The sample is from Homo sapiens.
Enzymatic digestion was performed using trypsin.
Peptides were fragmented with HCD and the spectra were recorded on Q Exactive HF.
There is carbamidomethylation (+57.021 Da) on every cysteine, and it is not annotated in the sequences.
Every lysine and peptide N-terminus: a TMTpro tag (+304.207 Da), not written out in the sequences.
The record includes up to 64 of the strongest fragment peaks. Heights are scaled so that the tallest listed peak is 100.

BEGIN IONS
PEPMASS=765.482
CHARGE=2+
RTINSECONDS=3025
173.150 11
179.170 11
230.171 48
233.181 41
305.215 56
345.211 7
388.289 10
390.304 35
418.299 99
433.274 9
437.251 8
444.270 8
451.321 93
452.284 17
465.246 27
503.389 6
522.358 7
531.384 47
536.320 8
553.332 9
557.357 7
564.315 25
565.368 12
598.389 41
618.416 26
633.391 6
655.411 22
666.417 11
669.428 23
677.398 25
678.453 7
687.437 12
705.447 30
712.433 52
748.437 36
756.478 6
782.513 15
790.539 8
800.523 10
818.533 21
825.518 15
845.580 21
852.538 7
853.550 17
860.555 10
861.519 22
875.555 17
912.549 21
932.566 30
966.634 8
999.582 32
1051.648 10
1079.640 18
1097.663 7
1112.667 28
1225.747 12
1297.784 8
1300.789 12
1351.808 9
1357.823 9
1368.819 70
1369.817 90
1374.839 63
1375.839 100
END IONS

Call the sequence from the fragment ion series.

Neutral mass 1528.949 Da (precursor m/z 765.482, 2+).

y ladder from the C-terminus, baseline water + proton = 19.018:
y1 451.321: +432.303 = K(+304.21)
y2 598.389: +147.068 = F
y3 655.411: +57.022 = G
y4 712.433: +57.022 = G
y5 825.518: +113.085 = L/I
y6 912.549: +87.031 = S
y7 999.582: +87.033 = S
y8 1112.667: +113.085 = L/I
The last y ion falls 417.29 short of MH+, which corresponds to L/I with the terminal +304.21

Here is the b series, read from the N-terminus and starting from a proton (1.007):
b1 418.299: +417.292 = L/I with the terminal +304.21
b2 531.384: +113.085 = L/I
b3 618.416: +87.032 = S
b4 705.447: +87.031 = S
b5 818.533: +113.086 = L/I
b6 875.555: +57.022 = G
b8 1079.640: +204.085 = a gap, perhaps F + G
From the final b ion to the full peptide (MH+, water subtracted): 432.31 = K(+304.21)

Matched peptide: LLSSLGGFK. Calculated mass: 1528.947 Da. Telling L from I takes more than these masses.

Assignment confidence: 99%
Interpreted peaks: 305.215 [intact tag] | 390.304 [a1] | 418.299 [b1] | 451.321 [y1] | 503.389 [a2] | 531.384 [b2] | 598.389 [y2] | 618.416 [b3] | 655.411 [y3] | 687.437 [b4-H2O] | 705.447 [b4] | 712.433 [y4] | 756.478 [prec-H2O^2] | 790.539 [a5] | 800.523 [b5-H2O] | 818.533 [b5] | 825.518 [y5] | 875.555 [b6] | 912.549 [y6] | 999.582 [y7] | 1051.648 [a8] | 1079.640 [b8] | 1112.667 [y8]